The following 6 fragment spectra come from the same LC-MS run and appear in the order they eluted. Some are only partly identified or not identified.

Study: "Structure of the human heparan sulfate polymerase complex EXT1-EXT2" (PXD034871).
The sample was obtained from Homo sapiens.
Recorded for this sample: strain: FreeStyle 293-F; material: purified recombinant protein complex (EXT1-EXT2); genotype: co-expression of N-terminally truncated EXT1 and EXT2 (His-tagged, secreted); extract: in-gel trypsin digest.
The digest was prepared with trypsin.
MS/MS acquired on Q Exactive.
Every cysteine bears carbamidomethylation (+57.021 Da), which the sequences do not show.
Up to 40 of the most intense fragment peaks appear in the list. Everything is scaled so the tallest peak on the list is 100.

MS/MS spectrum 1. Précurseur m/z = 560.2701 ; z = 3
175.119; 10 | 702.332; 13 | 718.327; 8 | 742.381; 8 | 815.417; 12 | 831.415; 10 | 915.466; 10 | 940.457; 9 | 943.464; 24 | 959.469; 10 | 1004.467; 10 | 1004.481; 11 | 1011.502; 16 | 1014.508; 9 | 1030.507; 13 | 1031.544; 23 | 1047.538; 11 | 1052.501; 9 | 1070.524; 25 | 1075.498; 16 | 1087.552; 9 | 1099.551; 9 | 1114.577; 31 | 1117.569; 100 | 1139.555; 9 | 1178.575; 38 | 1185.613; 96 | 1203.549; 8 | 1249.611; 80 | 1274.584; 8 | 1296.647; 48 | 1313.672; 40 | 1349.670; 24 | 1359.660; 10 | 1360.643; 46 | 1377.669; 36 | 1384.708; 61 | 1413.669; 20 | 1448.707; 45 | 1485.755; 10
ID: ETAQAM(+15.99)AQLSRWDR (confidence 85%) or anything else (confidence 15%)
Molecular formula: C69H111N23O24S | Calculated mass: 1677.7893 Da | Source protein: Exostosin-2 (EXT2, Q93063)
Annotated peaks: y(10)-CH4SO+ 1185.613; y(10)+ 1249.611; y(12)-CH4SO+ 1384.708; y(11)-NH3+ 1360.643; y(12)+ 1448.707; y(11)-CH4SO+ 1313.672; y(9)+ 1178.575; y(11)+ 1377.669; y(9)-CH4SO+ 1114.577; y(8)+ 1031.544; y(5)-NH3+ 702.332; y(6)-NH3+ 815.417; y(1)+ 175.119; y(11)-H2O+ 1359.660; y(13)-CH4SO+ 1485.755; y(8)-NH3+ 1014.508

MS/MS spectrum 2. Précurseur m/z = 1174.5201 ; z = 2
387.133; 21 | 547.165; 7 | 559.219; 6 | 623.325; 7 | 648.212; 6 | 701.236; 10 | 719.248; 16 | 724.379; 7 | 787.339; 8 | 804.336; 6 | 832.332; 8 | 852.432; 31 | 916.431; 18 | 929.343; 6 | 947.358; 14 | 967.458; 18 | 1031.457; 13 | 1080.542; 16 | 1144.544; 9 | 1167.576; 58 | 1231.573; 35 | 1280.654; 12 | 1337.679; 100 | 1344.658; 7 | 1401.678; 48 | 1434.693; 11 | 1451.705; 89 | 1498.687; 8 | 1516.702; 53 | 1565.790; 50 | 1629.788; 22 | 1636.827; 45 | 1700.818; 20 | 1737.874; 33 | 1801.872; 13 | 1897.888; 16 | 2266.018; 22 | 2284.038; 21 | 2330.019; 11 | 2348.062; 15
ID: CPECTAIDGLSLDQTHM(+15.99)VER (confidence 98%)
Molecular formula: C94H154N28O36S3 | Calculated mass: 2347.0243 Da | Source protein: Exostosin-2 (EXT2, Q93063)
Annotated peaks: y(12)-CH4SO+ 1337.679; y(10)-CH4SO+ 1167.576; y(13)+ 1516.702; y(14)-CH4SO+ 1565.790; y(12)+ 1401.678; y(15)-CH4SO+ 1636.827; y(10)+ 1231.573; y(16)-CH4SO+ 1737.874; y(7)-CH4SO+ 852.432; y(14)+ 1629.788; b(3)+ 387.133; y(15)+ 1700.818; y(8)-CH4SO+ 967.458; y(7)+ 916.431; y(9)-CH4SO+ 1080.542; b(6)+ 719.248; b(8)+ 947.358; y(16)+ 1801.872; y(8)+ 1031.457; y(11)-CH4SO+ 1280.654; b(6)-H2O+ 701.236; y(9)+ 1144.544; y(13)-H2O+ 1498.687; b(7)+ 832.332; y(5)-CH4SO+ 623.325; y(11)+ 1344.658; b(4)+ 547.165; b(5)+ 648.212; a(7)+ 804.336; internal-PECTA 559.219; b(8)-H2O+ 929.343

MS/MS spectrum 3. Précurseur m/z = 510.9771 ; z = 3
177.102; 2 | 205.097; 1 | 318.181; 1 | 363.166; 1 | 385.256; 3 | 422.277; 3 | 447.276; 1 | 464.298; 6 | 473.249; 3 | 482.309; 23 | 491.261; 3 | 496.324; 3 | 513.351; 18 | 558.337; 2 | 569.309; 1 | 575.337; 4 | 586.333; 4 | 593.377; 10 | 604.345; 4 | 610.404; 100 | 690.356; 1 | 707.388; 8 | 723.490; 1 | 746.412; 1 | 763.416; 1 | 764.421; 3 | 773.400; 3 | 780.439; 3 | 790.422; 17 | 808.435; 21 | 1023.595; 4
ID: GFLKFNTIPPLRK (confidence 99%)
Molecular formula: C74H119N19O16 | Calculated mass: 1529.9082 Da | Source protein: Exostosin-1 (EXT1, Q16394)
Annotated peaks: y(5)+ 610.404; b(7)+ 808.435; y(4)+ 513.351; b(7)-H2O+ 790.422; y(5)-NH3+ 593.377; b(6)+ 707.388; internal-PPLR 464.298; b(5)-H2O+ 575.337; y(4)-NH3+ 496.324; internal-KFNT 491.261; a(7)+ 780.439; a(2)+ 177.102; b(2)+ 205.097; y(6)+ 723.490; internal-FNT 363.166; b(3)+ 318.181; b(6)-NH3+ 690.356

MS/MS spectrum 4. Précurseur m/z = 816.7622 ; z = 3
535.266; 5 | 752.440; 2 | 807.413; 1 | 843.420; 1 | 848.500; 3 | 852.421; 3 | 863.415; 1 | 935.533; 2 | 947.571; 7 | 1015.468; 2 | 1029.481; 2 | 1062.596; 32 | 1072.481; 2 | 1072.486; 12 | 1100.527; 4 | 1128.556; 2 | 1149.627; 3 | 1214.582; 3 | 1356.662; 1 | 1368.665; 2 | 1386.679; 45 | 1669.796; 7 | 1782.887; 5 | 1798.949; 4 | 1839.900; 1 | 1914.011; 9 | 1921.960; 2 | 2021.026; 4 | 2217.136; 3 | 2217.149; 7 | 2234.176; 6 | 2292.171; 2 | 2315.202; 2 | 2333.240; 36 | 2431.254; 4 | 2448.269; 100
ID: DVPVVRLPADSPIPERGDLSCR (confidence 90%)
Molecular formula: C104H174N32O34S | Calculated mass: 2447.2591 Da | Source protein: Exostosin-2 (EXT2, Q93063)
Annotated peaks: parent+ 2448.269; y(12)+ 1386.679; y(21)+ 2333.240; b(10)+ 1062.596; y(9)-NH3+ 1072.486; b(18)+ 1914.011; b(9)+ 947.571; y(15)+ 1669.796; y(20)-NH3+ 2217.149; y(20)+ 2234.176; y(4)+ 535.266; y(16)+ 1782.887; y(18)-NH3+ 2021.026; b(11)+ 1149.627; y(12)-H2O+ 1368.665; y(17)-NH3+ 1921.960; y(7)+ 863.415

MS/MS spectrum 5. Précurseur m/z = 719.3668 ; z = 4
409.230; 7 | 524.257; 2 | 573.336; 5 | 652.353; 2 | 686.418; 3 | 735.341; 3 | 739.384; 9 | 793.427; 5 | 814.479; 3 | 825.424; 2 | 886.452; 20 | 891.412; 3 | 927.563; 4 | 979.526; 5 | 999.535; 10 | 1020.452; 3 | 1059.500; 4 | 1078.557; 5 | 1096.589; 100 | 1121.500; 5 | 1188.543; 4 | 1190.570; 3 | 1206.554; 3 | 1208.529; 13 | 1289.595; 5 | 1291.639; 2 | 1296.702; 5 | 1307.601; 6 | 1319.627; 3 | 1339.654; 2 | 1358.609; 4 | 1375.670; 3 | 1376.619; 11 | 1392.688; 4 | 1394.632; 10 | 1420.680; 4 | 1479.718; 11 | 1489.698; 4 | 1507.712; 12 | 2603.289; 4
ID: ASISTENFRPNFDVSIPLFSKDHPR (confidence 90%)
Molecular formula: C129H196N36O39 | Calculated mass: 2873.4460 Da | Source protein: Exostosin-1 (EXT1, Q16394)
Annotated peaks: y(9)+ 1096.589; y(7)+ 886.452; y(8)+ 999.535; y(6)+ 739.384; y(3)+ 409.230; internal-PLFSK 573.336; y(11)+ 1296.702; b(23)+ 2603.289; y(5)+ 652.353; y(4)+ 524.257

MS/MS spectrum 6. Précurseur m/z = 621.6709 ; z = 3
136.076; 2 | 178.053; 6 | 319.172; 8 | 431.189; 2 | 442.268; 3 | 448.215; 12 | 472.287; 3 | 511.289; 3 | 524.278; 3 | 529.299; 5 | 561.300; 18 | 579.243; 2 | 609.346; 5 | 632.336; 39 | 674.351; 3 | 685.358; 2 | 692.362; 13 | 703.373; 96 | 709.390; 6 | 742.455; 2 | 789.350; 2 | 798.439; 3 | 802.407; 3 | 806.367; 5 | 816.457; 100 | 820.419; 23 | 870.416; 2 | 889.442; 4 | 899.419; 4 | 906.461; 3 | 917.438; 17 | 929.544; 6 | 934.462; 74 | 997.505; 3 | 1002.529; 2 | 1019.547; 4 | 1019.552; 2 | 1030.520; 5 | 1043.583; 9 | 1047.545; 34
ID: none found